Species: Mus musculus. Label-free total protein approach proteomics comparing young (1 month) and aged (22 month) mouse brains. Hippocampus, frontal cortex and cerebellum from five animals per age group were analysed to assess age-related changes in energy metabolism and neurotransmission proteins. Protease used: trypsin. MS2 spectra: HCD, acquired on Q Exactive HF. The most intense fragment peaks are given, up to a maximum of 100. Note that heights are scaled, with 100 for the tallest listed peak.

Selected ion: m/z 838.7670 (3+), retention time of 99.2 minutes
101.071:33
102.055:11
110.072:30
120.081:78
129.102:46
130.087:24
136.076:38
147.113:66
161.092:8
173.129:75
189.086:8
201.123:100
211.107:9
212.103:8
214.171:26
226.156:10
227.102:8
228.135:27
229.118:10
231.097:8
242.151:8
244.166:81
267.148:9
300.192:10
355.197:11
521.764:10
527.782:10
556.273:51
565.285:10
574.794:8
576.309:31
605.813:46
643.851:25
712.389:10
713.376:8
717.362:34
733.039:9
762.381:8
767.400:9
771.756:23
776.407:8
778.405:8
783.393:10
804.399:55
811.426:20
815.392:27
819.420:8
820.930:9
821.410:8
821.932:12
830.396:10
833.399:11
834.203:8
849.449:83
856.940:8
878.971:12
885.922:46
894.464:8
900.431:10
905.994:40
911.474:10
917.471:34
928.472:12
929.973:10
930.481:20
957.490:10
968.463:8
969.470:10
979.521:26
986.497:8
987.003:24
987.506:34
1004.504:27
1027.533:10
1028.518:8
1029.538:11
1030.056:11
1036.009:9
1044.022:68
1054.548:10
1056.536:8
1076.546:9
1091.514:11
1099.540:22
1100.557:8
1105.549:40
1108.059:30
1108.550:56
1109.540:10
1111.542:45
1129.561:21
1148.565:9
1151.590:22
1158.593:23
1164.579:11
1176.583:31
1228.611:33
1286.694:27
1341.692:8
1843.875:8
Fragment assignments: y1 +K at 147.113; y2 +P at 244.166; y6 at 712.389; y7 +C at 815.392; y8 +L at 928.472; y14++ at 821.932; y16++ +CL at 929.973; y17++ +N at 987.003; y18++ +N at 1044.022; y19++ +Q at 1108.059; b2 +SL at 201.123; b3 +V at 300.192; y1-H2O at 129.102; y1-NH3 at 130.087; y2-H2O at 226.156; y3-H2O at 355.197; y19-NH3++ at 1099.540; y20-H2O++ at 1148.565; a2 at 173.129; Imm-Q at 101.071; Imm-E at 102.055; Imm-F at 120.081; y16++ 13C at 930.481; y17++ 13C at 987.506
Interpretation: SLVQNNCLSRPNIFLCPEIEPK
Confidence in the match: 0.99
Could also be: none in contention
Molecular formula: C110H180N30O33S2 | Calculated monoisotopic mass: 2513.2771 Da | Protein's organism: Mus musculus | Measured neutral mass: 2513.279 Da